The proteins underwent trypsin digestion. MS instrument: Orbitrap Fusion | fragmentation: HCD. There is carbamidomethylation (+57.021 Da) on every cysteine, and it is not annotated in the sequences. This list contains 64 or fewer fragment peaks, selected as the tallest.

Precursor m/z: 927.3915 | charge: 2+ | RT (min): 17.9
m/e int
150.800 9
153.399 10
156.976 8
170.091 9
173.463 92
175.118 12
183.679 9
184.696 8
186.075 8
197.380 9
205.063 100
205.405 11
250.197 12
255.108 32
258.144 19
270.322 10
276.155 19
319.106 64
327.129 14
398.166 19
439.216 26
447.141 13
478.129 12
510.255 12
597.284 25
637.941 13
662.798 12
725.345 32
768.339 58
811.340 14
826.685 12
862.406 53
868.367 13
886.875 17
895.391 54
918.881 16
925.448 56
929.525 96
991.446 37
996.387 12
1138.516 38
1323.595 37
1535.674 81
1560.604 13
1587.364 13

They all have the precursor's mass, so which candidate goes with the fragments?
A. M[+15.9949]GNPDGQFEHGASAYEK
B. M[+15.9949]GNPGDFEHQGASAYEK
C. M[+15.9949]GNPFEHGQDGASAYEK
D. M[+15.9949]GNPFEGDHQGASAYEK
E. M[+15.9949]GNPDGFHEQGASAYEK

A, i.e. M[+15.9949]GNPDGQFEHGASAYEK.

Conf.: 0.99
Peak labels: 276.16 -> y(2), 439.22 -> y(3), 510.26 -> y(4), 597.28 -> y(5), 725.35 -> y(7), 862.41 -> y(8), 991.45 -> y(9), 1138.52 -> y(10), 1323.60 -> y(12), 1535.67 -> y(14), 768.34 -> y(14)(2+), 205.06 -> b(2), 319.11 -> b(3), 258.14 -> y(2)-H2O, 255.11 -> b(3)-CH4SO, 1560.60 -> b(15)-H2O, 895.39 -> prec-CH4SO(2+), 918.88 -> prec-NH3(2+), 327.13 -> int. NPD, 398.17 -> int. PDGQ